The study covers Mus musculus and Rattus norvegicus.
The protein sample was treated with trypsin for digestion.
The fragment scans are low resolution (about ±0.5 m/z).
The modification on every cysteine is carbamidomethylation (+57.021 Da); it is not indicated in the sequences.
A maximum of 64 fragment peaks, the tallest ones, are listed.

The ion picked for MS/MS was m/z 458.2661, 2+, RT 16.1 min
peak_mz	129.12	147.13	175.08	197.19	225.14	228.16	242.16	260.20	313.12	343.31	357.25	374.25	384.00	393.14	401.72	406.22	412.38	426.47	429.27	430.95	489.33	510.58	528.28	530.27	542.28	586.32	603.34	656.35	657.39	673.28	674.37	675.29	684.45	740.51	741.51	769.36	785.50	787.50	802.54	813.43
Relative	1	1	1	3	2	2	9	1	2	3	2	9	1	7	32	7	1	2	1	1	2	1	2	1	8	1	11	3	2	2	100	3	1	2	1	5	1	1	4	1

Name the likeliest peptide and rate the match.
LKANDNLK (confidence 99%)

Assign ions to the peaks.
242.16 [b2+], 374.25 [y3+], 401.72 [y7++], 542.28 [b5+], 603.34 [y5+], 674.37 [y6+], 675.29 [y6+ isotope], 769.36 [b7+], 802.54 [y7+]

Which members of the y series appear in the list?
y3, y5, y6 and y7.

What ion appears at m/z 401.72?
m/z 401.72 is labelled y7++, which refers to the last 7 residues (KANDNLK), charge 2+.